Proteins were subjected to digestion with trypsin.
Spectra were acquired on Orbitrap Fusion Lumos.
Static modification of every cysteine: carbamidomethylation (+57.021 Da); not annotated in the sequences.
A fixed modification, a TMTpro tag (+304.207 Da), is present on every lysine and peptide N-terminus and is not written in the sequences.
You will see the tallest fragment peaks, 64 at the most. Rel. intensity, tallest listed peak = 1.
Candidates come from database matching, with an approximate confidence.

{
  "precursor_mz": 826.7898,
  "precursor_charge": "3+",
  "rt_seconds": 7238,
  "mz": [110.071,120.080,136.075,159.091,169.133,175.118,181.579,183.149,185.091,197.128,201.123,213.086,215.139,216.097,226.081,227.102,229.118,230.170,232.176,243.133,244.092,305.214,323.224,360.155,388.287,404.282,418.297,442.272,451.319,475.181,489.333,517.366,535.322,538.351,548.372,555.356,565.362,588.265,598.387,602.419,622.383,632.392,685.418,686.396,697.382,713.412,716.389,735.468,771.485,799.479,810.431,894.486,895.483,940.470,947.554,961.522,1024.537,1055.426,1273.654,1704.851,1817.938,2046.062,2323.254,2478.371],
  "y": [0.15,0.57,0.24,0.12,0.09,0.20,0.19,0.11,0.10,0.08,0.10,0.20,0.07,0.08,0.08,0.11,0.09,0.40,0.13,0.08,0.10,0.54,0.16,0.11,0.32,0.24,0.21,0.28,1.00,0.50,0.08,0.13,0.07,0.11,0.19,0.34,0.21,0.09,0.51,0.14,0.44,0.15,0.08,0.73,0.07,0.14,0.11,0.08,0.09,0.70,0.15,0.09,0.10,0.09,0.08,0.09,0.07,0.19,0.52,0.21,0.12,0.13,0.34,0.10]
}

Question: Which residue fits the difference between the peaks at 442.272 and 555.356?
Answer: Gap of 113.084 observed, consistent with residue mass 113.084 for leucine or isoleucine (L/I).

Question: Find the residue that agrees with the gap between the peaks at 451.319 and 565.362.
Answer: A gap of 114.043 fits asparagine (N), residue mass 114.043.

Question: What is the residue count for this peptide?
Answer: Peptide length = 16 residues.

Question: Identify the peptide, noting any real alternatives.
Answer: {"HLMLPDFDLLEDIGNK": 0.99}

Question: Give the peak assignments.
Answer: 451.319 y(1), 686.396 b(3), 799.479 b(4), 120.080 imm. F, 305.214 tag ion, 1273.654 b(8), 475.181 internal PDFD, 622.383 y(3), 555.356 b(2), 442.272 b(1), 565.362 y(2), 110.071 imm. H, 360.155 internal PDF, 588.265 internal PDFDL, 771.485 a(4), 961.522 y(6)-H2O, 735.468 y(4)

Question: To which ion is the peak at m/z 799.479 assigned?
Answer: You are looking at b(4) at m/z 799.479, which corresponds to the first 4 residues (HLML), charge 1+.

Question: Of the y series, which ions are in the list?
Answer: y1, y2, y3 and y4.

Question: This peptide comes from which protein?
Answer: X-ray repair cross-complementing protein 5 (Xrcc5, P27641), residues 82 to 97.